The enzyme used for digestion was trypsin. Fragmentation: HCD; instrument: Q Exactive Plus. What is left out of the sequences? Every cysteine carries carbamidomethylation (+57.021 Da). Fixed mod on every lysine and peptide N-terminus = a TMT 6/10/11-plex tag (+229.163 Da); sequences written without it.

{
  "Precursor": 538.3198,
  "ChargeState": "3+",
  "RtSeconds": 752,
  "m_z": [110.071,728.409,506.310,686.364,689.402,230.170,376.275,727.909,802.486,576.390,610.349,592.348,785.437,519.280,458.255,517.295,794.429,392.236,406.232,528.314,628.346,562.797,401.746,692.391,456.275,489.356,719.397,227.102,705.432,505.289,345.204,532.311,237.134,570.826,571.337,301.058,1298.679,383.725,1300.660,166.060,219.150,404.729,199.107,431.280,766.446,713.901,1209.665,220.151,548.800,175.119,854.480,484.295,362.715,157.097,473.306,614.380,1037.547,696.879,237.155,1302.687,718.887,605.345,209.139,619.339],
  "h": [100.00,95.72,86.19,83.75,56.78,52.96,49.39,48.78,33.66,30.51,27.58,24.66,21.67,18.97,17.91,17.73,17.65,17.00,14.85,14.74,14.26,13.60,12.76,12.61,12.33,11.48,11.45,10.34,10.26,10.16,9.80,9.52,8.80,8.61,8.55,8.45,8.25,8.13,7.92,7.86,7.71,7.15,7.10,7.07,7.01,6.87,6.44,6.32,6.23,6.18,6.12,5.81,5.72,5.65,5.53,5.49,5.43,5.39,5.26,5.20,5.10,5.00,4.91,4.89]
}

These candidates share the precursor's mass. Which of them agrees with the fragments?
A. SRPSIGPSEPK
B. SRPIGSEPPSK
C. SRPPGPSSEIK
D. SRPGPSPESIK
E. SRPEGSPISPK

SRPGPSPESIK, candidate D.

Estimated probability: 99%
Fragment assignments: whole tag = 230.170; b2^2 = 237.155; b5^2 = 362.715; y1 = 376.275; y5^2 = 401.746; b6^2 = 406.232; b2-17 = 456.275; b2 = 473.306; y2 = 489.356; b8^2 = 519.280; precursor-18^3 = 532.311; b9^2 = 562.797; y9^2 = 570.826; y3 = 576.390; b4-17 = 610.349; b10^2 = 619.339; y4 = 705.432; b6-17 = 794.429; y5 = 802.486; b8 = 1037.547